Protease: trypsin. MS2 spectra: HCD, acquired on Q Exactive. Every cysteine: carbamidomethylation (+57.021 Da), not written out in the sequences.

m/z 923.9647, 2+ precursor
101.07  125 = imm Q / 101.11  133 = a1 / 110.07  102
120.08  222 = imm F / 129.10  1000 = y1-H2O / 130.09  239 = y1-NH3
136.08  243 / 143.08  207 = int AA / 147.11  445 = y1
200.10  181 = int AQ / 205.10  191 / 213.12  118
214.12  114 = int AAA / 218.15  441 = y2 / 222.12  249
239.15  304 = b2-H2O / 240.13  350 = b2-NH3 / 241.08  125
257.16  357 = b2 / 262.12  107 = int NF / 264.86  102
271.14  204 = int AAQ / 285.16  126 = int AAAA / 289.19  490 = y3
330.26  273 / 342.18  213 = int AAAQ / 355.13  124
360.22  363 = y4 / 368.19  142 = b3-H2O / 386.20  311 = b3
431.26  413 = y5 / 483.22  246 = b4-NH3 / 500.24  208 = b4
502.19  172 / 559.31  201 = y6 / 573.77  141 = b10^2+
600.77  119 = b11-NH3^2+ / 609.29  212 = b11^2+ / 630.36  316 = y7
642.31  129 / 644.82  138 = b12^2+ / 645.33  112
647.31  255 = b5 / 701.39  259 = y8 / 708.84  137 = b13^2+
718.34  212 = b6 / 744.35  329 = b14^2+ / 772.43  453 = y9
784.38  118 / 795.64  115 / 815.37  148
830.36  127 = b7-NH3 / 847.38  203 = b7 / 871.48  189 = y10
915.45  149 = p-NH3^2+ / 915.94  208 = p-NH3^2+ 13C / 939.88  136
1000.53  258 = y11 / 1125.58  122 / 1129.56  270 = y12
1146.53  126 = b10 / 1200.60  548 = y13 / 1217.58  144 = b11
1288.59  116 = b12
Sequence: KQENFAEEVAAAQAAAAK
Estimated probability: 99%
Calculated monoisotopic mass: 1845.9221 Da
Mass error: -3.9 ppm
Share of listed intensity explained: 82%
Bonds covered: 16 of 17
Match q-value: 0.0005
Stretches of unproven order: K1-Q2